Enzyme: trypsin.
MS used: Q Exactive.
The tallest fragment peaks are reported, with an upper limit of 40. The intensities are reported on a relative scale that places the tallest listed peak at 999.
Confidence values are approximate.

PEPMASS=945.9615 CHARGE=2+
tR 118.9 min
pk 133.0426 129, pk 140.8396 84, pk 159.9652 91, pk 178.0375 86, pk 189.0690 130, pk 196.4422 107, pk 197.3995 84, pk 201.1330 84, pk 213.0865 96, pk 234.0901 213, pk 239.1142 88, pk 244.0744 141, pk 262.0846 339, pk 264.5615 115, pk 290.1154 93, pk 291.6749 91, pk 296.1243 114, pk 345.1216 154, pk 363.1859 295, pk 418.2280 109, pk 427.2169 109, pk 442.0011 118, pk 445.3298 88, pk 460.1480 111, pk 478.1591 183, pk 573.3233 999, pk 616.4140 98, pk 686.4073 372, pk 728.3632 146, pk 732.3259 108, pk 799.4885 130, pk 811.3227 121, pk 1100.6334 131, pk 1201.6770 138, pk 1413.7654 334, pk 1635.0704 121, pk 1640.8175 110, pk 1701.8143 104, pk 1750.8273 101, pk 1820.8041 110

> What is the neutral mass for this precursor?
Mass (neutral) 1889.908 Da, computed as (m/z − 1.00728) × 2.

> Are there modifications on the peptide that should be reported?
Yes: carbamidomethylation on C1.

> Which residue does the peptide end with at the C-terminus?
K = lysine.

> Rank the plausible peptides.
C[Carbamidomethyl]TTDPDTGMLLLPITDK 99%

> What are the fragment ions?
363.1859: y3+ +TDK | 573.3233: y5+ +PI | 686.4073: y6+ +L | 799.4885: y7+ +L | 1100.6334: y10+ +GML | 1201.6770: y11+ +T | 1413.7654: y13+ +PD | 262.0846: b2+ +C[Carbamidomethyl]T | 478.1591: b4+ +TD | 244.0744: b2-H2O+ | 345.1216: b3-H2O+ | 460.1480: b4-H2O+ | 133.0426: a1+ | 234.0901: a2+ | 189.0690: internal GM | 213.0865: internal DP | 290.1154: internal TGM | 427.2169: internal PITD

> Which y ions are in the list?
y3, y5, y6, y7, y10, y11 and y13.

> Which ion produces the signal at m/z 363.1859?
m/z 363.1859 = y3+; the last 3 residues (TDK), charge 1+.